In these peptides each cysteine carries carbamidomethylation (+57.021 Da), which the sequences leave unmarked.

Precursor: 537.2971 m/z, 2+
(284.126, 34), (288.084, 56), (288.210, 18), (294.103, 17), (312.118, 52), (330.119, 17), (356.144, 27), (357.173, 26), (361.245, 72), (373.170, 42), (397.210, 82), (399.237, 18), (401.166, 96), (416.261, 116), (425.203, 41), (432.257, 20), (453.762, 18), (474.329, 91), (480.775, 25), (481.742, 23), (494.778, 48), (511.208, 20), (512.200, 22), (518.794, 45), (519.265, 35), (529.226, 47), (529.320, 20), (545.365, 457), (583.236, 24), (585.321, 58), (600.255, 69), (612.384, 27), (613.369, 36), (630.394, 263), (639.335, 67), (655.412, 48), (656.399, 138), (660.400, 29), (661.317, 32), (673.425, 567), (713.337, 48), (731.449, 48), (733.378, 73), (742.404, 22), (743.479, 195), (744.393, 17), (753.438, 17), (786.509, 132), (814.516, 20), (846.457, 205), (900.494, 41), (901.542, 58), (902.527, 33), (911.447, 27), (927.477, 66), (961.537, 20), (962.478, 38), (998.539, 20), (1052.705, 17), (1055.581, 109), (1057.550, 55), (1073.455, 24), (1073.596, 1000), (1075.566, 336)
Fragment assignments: 673.425 (y(5)), 545.365 (y(4)), 656.399 (y(5)-NH3), 786.509 (y(6)), 401.166 (b(4)), 474.329 (y(3)), 361.245 (y(2)), 927.477 (b(8)), 901.542 (y(7)), 288.084 (b(3)), 529.226 (b(5)), 373.170 (a(4)), 583.236 (b(6)-NH3), 512.200 (b(5)-NH3)
ID: GDDLQAIK[+86.0368]K, probability 85%
Modifications: hydroxyisobutyrylation on K8
Calculated mass: 1072.5764 Da
Matched intensity: 34%
Source protein: Heterogeneous nuclear ribonucleoproteins C1/C2 (Hnrnpc, Q9Z204)

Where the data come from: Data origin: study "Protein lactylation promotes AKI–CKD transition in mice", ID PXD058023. Sampled organism(s): Mus musculus. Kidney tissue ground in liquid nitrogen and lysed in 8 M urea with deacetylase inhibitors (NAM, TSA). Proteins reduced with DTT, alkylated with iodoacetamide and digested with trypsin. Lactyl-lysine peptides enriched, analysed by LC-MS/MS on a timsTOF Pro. Sample conditions: material: kidney. Protein cleavage by trypsin. Measurements were performed with timsTOF Pro as the instrument. Peaks come from MaxQuant's processed lists, in which most multiply charged fragments are given as 1+.